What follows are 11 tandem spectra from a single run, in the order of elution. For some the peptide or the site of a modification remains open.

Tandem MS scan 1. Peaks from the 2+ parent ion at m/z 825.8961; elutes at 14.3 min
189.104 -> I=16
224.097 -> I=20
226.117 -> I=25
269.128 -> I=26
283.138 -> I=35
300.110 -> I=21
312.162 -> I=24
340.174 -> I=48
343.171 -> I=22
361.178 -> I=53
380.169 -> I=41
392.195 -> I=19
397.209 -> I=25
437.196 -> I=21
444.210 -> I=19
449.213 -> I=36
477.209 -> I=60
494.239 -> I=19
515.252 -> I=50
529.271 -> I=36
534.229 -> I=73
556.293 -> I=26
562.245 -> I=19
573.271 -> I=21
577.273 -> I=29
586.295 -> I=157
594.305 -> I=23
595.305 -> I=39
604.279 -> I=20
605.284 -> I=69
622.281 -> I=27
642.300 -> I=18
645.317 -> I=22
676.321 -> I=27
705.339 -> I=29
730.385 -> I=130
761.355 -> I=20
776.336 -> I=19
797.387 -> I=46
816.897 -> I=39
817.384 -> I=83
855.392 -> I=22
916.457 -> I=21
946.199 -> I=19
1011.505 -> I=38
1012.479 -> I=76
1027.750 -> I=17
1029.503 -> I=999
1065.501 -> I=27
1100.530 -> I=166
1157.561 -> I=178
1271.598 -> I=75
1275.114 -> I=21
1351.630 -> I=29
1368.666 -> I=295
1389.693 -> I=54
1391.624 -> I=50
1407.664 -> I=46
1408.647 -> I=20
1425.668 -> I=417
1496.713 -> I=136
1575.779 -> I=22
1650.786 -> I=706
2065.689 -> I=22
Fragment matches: none made
Peptide candidates: not identified

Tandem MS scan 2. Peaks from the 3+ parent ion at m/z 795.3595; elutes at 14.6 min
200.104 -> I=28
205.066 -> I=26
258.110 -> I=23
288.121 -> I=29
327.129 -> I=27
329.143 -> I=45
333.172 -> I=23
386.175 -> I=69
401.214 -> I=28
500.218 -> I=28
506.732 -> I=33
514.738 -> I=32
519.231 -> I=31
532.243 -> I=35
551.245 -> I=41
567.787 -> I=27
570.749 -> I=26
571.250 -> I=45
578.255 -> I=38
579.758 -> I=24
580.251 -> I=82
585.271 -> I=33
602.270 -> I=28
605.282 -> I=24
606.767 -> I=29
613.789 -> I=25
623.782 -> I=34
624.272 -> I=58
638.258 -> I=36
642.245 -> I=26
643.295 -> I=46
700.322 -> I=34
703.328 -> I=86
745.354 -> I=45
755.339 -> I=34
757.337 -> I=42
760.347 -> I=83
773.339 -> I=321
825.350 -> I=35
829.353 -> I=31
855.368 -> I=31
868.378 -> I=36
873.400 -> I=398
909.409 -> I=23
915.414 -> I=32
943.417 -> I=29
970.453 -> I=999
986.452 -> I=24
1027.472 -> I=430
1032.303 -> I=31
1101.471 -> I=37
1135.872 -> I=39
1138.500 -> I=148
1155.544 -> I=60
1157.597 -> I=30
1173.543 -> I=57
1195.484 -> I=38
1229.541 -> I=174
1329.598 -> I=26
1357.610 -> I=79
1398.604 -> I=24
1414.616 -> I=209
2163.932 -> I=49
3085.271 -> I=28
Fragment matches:
* 333.17 = y3
* 703.33 = y7
* 760.35 = y8
* 873.40 = y9
* 970.45 = y10
* 1027.47 = y11
* 1155.54 = y12
* 613.79 = y13++
* 288.12 = b3
* 773.34 = b8
* 943.42 = b10
* 1101.47 = b12
* 551.25 = b12++
* 579.76 = b13++
* 1229.54 = b14
* 1357.61 = b15
* 1414.62 = b16
* 1138.50 = y12-NH3
* 605.28 = y13-NH3++
* 327.13 = b4-H2O
* 755.34 = b8-H2O
* 868.38 = b9-H2O
* 570.75 = b13-H2O++
* 571.25 = b13-NH3++
* 606.77 = b14-NH3++
* 2163.93 = b24-NH3
* 745.35 = a8
* 915.41 = a10
* 200.10 = AQ internal
* 258.11 = P[Oxidation]GS internal
* 401.21 = TGNK internal
Peptide candidates:
1. GETGNKGEP[Oxidation]GSAGAQGPP[Oxidation]GPSGEEGK (medium)

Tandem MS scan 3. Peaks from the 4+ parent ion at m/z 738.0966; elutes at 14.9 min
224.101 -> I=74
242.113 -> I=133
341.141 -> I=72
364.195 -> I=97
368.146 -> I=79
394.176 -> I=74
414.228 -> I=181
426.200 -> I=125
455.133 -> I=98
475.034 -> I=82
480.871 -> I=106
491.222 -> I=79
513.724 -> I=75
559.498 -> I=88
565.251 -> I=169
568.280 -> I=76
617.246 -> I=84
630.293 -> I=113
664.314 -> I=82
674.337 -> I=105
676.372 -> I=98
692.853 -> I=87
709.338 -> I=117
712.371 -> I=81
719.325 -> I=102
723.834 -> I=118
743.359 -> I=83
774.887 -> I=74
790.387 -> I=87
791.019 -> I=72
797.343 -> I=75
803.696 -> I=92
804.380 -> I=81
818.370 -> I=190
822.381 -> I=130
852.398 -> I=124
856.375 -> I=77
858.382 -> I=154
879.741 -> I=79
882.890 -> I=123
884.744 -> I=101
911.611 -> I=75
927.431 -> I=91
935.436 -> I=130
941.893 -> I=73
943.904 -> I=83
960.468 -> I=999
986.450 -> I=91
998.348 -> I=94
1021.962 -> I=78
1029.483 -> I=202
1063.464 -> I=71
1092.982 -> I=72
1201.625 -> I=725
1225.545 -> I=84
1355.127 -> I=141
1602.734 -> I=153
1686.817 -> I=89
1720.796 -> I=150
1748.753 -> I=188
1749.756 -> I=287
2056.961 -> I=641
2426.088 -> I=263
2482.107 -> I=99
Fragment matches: none made
Peptide candidates: unknown

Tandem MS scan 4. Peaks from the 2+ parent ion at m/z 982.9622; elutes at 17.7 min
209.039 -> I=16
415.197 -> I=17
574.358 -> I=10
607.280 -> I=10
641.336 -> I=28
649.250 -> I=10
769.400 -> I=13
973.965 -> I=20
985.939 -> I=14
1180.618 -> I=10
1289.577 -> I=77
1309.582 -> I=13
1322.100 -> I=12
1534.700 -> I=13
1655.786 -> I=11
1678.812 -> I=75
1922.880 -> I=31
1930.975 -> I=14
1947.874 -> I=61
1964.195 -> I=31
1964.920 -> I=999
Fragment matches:
* 641.34 = y7
* 769.40 = y9
* 1678.81 = y19
* 973.97 = prec-H2O++
* 1964.92 = prec
Peptide candidates:
1. NGDRGETGPAGPSGAP[Oxidation]GPAGAR (very low)

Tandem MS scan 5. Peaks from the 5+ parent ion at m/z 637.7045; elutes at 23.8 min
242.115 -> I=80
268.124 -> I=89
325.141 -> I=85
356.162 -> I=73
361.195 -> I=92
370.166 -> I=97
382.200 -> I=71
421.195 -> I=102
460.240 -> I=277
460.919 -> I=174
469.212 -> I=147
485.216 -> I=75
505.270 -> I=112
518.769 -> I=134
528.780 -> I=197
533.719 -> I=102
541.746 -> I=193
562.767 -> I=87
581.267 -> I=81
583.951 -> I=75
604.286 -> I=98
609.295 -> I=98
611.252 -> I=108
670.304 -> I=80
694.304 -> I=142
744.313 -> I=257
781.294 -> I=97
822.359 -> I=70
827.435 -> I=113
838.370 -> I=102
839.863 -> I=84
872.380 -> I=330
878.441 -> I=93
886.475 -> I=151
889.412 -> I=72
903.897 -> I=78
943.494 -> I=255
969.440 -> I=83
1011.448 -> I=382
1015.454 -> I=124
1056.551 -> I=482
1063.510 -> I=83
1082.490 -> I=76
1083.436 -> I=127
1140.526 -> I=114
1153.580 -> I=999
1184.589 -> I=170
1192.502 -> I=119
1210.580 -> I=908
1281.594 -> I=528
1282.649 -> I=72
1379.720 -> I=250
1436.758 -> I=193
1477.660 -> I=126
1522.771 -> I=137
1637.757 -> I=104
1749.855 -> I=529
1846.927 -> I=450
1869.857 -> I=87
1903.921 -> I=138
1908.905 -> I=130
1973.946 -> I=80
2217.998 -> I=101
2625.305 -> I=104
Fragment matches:
* 886.48 = y8
* 943.49 = y9
* 1056.55 = y10
* 528.78 = y10++
* 1153.58 = y11
* 460.24 = y14+++
* 1522.77 = y16
* 1749.86 = y19
* 583.95 = y19+++
* 1846.93 = y20
* 1903.92 = y21
* 242.12 = b3
* 969.44 = b11
* 485.22 = b11++
* 1082.49 = b12
* 541.75 = b12++
* 1281.59 = b15
* 903.90 = b22++
* 1184.59 = y27-H2O++
* 838.37 = b10-H2O
* 1192.50 = b14-H2O
Peptide candidates:
1. GAP[Oxidation]GEKGEGGP[Oxidation]P[Oxidation]GAAGPP[Oxidation]GGSGPAGPP[Oxidation]GP[Oxidation]QGVKGER (very low)

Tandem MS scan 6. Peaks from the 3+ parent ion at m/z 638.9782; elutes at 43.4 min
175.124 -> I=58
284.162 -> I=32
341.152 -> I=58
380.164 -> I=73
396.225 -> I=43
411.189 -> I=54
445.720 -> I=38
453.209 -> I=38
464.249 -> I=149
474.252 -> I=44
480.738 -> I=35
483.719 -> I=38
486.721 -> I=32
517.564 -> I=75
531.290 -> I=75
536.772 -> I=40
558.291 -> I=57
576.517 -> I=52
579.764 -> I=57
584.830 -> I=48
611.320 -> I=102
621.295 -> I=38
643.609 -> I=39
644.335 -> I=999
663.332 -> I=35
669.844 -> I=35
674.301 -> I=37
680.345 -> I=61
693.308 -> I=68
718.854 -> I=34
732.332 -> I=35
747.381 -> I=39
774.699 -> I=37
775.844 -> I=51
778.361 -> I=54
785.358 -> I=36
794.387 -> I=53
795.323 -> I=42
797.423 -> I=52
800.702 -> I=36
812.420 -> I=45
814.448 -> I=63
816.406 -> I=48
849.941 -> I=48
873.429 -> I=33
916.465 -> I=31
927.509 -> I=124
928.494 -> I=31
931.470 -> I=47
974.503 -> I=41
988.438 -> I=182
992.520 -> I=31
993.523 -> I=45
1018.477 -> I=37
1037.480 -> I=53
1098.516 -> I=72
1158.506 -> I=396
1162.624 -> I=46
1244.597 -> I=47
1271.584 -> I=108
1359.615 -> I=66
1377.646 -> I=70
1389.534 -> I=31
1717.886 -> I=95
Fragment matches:
* 531.29 = y5
* 644.34 = y6
* 814.45 = y8
* 464.25 = y9++
* 816.41 = y17++
* 988.44 = b11
* 1158.51 = b13
* 1271.58 = b14
* 797.42 = y8-NH3
* 284.16 = P[Oxidation]GL internal
Peptide candidates:
1. GP[Oxidation]P[Oxidation]GPPGPP[Oxidation]GEP[Oxidation]GLP[Oxidation]GIEGR (very low)
2. GP[Oxidation]P[Oxidation]GPP[Oxidation]GPPGEP[Oxidation]GLP[Oxidation]GIEGR (very low)
3. GPP[Oxidation]GPP[Oxidation]GPP[Oxidation]GEP[Oxidation]GLP[Oxidation]GIEGR (very low)
The fragments leave the site open.

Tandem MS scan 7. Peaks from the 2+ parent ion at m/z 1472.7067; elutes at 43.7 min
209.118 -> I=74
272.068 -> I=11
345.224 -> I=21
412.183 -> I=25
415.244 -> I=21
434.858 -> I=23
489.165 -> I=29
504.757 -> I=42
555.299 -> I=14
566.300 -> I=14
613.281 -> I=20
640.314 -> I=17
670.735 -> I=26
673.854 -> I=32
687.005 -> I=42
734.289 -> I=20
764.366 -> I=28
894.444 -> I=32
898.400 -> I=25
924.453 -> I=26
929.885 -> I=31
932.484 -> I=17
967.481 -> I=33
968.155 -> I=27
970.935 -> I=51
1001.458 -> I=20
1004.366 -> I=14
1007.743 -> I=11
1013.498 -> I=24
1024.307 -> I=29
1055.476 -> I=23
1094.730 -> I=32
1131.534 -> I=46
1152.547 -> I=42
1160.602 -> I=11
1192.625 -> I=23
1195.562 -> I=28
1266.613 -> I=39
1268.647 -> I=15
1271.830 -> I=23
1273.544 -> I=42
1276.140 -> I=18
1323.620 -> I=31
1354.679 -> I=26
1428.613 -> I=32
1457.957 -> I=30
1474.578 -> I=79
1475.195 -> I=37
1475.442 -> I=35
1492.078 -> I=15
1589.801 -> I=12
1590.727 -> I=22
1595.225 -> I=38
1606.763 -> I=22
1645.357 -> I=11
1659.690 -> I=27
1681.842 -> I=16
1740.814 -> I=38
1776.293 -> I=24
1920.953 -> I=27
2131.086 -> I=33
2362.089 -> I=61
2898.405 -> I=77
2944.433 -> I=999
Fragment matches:
* 345.22 = y3
* 1354.68 = y14
* 1195.56 = b14
* 1266.61 = b15
* 1323.62 = b16
* 1590.73 = b19
Peptide candidates:
1. GPTGSP[Oxidation]GTSGPP[Oxidation]GLAGPP[Oxidation]GSP[Oxidation]GPQGSTGPQGIR (very low)

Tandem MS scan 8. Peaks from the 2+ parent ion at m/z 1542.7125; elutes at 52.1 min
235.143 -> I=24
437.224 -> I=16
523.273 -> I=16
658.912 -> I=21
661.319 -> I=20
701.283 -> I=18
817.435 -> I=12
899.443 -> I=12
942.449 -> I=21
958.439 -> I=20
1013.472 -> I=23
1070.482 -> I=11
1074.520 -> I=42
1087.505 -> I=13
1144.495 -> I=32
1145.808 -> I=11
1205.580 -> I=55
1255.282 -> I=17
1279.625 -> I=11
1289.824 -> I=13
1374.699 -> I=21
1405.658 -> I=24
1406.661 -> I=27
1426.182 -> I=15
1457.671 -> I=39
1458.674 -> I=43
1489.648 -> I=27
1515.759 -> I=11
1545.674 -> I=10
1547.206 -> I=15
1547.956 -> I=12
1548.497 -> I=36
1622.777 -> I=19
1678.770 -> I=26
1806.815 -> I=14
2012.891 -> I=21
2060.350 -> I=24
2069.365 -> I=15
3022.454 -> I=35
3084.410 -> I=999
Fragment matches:
* 958.44 = y10
* 1087.51 = y11
* 1144.50 = y12
* 1678.77 = y18
* 1806.82 = y19
* 1457.67 = y31++
* 1074.52 = b12
* 1406.66 = b15
* 661.32 = b8-H2O
* 3084.41 = prec
Peptide candidates:
1. GLP[Oxidation]GPP[Oxidation]GAP[Oxidation]GPQGFQGPPGEPGEP[Oxidation]GASGPM[Oxidation]GPR (very low)

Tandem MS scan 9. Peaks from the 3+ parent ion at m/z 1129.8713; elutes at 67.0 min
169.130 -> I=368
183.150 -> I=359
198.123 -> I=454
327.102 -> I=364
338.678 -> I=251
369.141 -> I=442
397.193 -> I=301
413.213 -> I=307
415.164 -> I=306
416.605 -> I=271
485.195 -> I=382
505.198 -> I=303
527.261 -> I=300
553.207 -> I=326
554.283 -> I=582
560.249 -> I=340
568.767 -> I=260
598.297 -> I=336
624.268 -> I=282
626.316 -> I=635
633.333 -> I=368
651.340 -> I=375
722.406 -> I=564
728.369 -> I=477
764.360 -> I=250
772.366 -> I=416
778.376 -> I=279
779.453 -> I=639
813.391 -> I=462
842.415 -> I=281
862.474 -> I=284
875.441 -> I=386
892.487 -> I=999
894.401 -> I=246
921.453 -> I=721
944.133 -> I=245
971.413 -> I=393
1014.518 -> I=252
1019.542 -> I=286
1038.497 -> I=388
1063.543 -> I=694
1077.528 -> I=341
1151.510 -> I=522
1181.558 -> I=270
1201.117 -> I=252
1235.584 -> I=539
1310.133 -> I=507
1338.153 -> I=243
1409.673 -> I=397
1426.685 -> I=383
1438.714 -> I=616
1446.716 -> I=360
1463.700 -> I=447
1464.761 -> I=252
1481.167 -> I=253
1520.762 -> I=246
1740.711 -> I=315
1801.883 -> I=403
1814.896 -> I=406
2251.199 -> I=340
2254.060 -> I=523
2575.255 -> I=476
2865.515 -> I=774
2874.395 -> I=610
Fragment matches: none made
Peptide candidates: no confident match

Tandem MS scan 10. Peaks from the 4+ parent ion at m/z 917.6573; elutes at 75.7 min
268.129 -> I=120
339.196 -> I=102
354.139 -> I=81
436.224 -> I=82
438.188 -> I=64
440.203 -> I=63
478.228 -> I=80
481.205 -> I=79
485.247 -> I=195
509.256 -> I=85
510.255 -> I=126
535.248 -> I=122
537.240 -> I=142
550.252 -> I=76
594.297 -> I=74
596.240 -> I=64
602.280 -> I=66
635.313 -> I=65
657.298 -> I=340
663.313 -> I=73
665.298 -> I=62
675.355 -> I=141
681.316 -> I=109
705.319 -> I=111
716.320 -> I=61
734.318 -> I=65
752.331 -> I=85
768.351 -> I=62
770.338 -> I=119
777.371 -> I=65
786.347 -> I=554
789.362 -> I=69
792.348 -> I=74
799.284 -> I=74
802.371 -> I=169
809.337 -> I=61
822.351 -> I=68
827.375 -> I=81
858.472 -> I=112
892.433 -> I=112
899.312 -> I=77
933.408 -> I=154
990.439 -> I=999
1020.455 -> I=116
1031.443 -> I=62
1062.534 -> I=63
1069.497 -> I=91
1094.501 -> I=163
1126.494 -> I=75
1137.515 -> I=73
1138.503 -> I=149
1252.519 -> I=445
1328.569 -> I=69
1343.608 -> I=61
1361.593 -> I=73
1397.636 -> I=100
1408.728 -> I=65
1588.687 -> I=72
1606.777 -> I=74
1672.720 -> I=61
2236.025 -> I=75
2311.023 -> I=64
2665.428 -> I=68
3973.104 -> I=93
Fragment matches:
* 485.25 = y3
* 657.30 = y5
* 786.35 = y6
* 933.41 = y7
* 990.44 = y8
* 1137.52 = y9
* 1252.52 = y10
* 1020.46 = y19++
* 770.34 = b9
* 827.38 = b10
* 1094.50 = b13
* 1361.59 = b16
* 752.33 = b9-H2O
* 1343.61 = b16-H2O
* 2236.03 = b27-NH3
* 268.13 = GPP[Oxidation] internal
* 478.23 = PP[Oxidation]GPP[Oxidation] internal
Peptide candidates:
1. GSQGSQGPAGPP[Oxidation]GPP[Oxidation]GPP[Oxidation]GPP[Oxidation]GVSGGGYDFGFEGDFYR (very low)

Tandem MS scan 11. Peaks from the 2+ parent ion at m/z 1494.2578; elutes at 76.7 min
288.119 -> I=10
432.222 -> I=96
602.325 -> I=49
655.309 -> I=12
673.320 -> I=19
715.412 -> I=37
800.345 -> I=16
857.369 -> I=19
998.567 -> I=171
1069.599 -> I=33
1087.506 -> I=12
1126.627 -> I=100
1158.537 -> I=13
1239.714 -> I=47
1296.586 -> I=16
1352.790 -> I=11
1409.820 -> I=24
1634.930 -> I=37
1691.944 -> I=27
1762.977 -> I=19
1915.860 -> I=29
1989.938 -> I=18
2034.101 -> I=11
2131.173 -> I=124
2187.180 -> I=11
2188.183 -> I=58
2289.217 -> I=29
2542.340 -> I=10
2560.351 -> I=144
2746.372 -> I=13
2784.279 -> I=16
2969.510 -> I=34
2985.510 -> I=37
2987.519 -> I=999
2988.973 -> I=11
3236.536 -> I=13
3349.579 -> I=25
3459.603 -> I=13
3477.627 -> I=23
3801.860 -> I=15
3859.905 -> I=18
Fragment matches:
* 432.22 = y4
* 602.33 = y6
* 715.41 = y7
* 998.57 = y10
* 1069.60 = y11
* 1126.63 = y12
* 1239.71 = y13
* 1352.79 = y14
* 1409.82 = y15
* 1634.93 = y17
* 1691.94 = y18
* 1762.98 = y19
* 2034.10 = y22
* 2131.17 = y23
* 2188.18 = y24
* 2289.22 = y25
* 2560.35 = y28
* 2746.37 = y30
* 800.35 = b9
* 857.37 = b10
* 1296.59 = b15
* 1989.94 = b23
* 2542.34 = y28-H2O
* 2987.52 = prec
Peptide candidates:
1. GPSGEP[Oxidation]GTTGPP[Oxidation]GTAGPQGLLGAP[Oxidation]GILGLP[Oxidation]GSR (medium)

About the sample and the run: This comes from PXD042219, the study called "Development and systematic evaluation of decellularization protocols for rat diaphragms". The sample under study is from Rattus norvegicus. The study compares decellularization protocols for rat diaphragms using 1% or 0.1% sodium dodecyl sulfate or 4% sodium deoxycholate, applied by orbital shaking or retrograde perfusion through the vena cava. Decellularized matrices were assessed by DNA quantification, biomechanics, histology, electron microscopy and proteomics. Protein cleavage by trypsin. Source instrument: impact II.